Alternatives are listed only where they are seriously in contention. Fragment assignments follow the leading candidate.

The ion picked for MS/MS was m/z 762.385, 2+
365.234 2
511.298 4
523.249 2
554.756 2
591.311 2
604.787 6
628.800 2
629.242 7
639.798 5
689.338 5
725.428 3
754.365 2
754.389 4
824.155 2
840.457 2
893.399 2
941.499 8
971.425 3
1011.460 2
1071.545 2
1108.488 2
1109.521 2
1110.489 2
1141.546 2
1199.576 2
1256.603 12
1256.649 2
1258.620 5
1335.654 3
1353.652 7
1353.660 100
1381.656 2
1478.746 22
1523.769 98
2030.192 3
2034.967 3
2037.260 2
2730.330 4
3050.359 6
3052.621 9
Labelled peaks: 511.298 (y4); 628.800 (y11++); 629.242 (int PGEETD); 639.798 (b11++); 689.338 (b12++); 725.428 (y6); 840.457 (y7); 941.499 (y8); 1141.546 (b10); 1199.576 (y10); 1256.603 (y11); 1335.654 (y12-H2O); 1353.660 (y12); 1523.769 (p)
Proposed sequence: (+57.02)-IPGEETDTIQHVK (highly likely)
Molecular formula: C65H106N18O24
Theoretical neutral mass: 1522.7627 Da
Intensity explained: 71%
Bonds covered: 10 of 12
Taxon: Mus musculus
Neutral mass: 1522.755 Da

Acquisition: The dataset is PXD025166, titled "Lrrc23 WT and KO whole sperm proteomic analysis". Organism: Mus musculus. Sample conditions: material: sperm; genotype: wild type; extract: urea lysate, trypsin digest. Proteins were proteolysed with trypsin. Data were collected on timsTOF Pro.